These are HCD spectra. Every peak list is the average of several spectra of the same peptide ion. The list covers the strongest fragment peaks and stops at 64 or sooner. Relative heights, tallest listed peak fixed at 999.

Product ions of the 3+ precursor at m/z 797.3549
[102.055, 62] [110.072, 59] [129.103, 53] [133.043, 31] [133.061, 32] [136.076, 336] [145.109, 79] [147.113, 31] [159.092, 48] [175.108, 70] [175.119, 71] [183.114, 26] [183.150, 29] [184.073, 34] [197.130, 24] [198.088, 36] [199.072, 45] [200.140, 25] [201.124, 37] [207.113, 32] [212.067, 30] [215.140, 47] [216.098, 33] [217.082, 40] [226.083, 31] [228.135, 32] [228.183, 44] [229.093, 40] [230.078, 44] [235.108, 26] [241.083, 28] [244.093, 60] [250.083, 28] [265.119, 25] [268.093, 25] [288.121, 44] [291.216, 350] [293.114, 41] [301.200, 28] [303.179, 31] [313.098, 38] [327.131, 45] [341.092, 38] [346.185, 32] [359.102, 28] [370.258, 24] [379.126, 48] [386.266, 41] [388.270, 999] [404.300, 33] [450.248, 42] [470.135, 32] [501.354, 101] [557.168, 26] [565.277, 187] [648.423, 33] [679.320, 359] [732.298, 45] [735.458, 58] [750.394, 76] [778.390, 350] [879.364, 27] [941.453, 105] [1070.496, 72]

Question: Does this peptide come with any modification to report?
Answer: Yes, the following: an iTRAQ 4-plex tag on the N-terminus, phosphorylation on S10, carbamidomethylation on C11 and an iTRAQ 4-plex tag on K17.

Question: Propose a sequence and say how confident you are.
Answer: [iTRAQ4plex]-GTFDNVYEES[Phospho]C[Carbamidomethyl]ESFLPK[iTRAQ4plex], good; alternatively [iTRAQ4plex]-GTFDNVYEESC[Carbamidomethyl]ES[Phospho]FLPK[iTRAQ4plex], speculative

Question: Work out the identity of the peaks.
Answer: 291.216 -> y(1); 388.270 -> y(2); 501.354 -> y(3); 648.423 -> y(4); 735.458 -> y(5); 303.179 -> b(2); 450.248 -> b(3); 565.277 -> b(4); 679.320 -> b(5); 778.390 -> b(6); 941.453 -> b(7); 1070.496 -> b(8); 370.258 -> y(2)-H2O; 750.394 -> a(6); 199.072 -> internal ES-H2O; 207.113 -> internal SF-CO; 217.082 -> internal ES; 230.078 -> internal DN; 235.108 -> internal SF; 265.119 -> internal YE-CO; 293.114 -> internal YE; 102.055 -> immonium E; 133.043 -> immonium C(cam); 136.076 -> immonium Y; 145.109 -> whole tag

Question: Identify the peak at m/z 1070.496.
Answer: The peak at m/z 1070.496 is b(8): the first 8 residues (GTFDNVYE), charge 1+.

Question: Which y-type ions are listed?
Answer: y1, y2, y3, y4 and y5.

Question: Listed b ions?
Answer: b2, b3, b4, b5, b6, b7 and b8.